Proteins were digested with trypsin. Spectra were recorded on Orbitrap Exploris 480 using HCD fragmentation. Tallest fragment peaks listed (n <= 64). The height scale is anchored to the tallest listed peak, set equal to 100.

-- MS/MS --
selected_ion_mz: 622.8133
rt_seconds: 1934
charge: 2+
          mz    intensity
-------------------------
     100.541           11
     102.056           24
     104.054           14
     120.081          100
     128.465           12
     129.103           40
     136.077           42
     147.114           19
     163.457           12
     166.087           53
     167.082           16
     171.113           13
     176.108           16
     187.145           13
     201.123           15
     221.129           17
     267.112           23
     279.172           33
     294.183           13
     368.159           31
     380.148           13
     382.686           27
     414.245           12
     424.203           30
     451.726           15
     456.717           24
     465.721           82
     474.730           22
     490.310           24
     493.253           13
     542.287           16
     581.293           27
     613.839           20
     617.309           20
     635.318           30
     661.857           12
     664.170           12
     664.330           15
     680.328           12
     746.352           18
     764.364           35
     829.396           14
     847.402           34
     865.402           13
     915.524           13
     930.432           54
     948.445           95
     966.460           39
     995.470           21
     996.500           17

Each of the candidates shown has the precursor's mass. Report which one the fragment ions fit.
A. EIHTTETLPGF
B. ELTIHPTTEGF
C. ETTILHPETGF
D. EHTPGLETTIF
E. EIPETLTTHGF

Answer: D (EHTPGLETTIF). Match counts for b and y ions: 1 for A, 1 for B, 1 for C, 9 for D and 1 for E.

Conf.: 99%
Interpreted peaks: 166.087 -> y1 | 279.172 -> y2 | 267.112 -> b2 | 368.159 -> b3 | 635.318 -> b6 | 764.364 -> b7 | 382.686 -> b7++ | 865.402 -> b8 | 966.460 -> b9 | 617.309 -> b6-H2O | 746.352 -> b7-H2O | 847.402 -> b8-H2O | 424.203 -> b8-H2O++ | 948.445 -> b9-H2O | 474.730 -> b9-H2O++ | 102.056 -> a1 | 171.113 -> GL internal | 120.081 -> imm. F